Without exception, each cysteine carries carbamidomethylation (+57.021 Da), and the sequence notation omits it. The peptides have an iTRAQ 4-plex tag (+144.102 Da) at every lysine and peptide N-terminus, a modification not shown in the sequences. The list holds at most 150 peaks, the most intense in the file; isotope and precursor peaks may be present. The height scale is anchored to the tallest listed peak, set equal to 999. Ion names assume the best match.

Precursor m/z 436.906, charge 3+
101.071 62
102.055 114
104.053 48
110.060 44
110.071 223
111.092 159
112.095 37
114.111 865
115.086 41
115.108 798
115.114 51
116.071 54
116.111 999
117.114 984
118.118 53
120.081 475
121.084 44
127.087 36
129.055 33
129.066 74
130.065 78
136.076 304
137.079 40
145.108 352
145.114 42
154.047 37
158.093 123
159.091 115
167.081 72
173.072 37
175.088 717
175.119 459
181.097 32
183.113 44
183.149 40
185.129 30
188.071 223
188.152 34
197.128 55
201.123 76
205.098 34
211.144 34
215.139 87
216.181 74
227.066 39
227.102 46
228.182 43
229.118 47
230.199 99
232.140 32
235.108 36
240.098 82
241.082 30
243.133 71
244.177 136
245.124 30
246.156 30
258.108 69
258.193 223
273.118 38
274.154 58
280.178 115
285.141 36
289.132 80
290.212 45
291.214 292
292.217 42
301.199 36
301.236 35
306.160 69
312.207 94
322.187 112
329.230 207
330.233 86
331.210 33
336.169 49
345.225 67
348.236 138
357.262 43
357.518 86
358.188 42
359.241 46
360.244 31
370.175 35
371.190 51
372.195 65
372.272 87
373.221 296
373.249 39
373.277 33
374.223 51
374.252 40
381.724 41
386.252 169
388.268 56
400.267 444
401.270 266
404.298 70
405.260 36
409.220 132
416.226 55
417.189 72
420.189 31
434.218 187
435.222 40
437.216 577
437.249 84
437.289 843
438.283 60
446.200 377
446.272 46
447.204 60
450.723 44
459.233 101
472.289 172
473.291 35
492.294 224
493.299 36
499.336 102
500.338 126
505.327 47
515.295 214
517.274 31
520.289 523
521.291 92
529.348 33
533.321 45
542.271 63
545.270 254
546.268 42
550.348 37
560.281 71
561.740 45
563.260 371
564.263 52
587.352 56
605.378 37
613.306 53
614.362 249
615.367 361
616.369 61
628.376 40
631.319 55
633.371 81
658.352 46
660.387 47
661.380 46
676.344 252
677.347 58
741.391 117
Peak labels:
ion	m/z
immonium Q	101.071
immonium E	102.055
immonium M	104.053
tag reporter	114.111
tag reporter	115.108
tag reporter	115.114
tag reporter	116.111
tag reporter	117.114
tag reporter M+1	118.118
immonium F	120.081
immonium F M+1	121.084
cleaved tag	145.108
y(1)-NH3	158.093
y(1)	175.119
a(1)	216.181
b(1)	244.177
y(2)-NH3	289.132
y(2)	306.160
a(2)	345.225
int(LEQ)	371.190
b(2)	373.221
b(2) M+1	374.223
y(3)-NH3	417.189
y(3)	434.218
y(3) M+1	435.222
a(3)	492.294
a(3) M+1	493.299
b(3)	520.289
b(3) M+1	521.291
y(4)	563.260
y(4) M+1	564.263
a(4)	605.378
b(4)-H2O	615.367
b(4)-H2O M+1	616.369
b(4)	633.371
y(5)	676.344
y(5) M+1	677.347
Proposed peptide: VEFILEQMR [99%]
Molecular formula: C56[13C]3H97N14[15N]O16S | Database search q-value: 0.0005 | Protein match: 26S proteasome non-ATPase regulatory subunit 12 (Psmd12, Q9D8W5) | Position in protein: 183-191 | Species: Mus musculus | Measured neutral mass: 1307.696 Da

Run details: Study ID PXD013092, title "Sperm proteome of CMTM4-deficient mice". This one is from Mus musculus. Recorded for this sample: material: sperm; itraq mix: Cmtm4 knockout and wild type. The sample was digested using trypsin. Spectra were acquired on Q Exactive.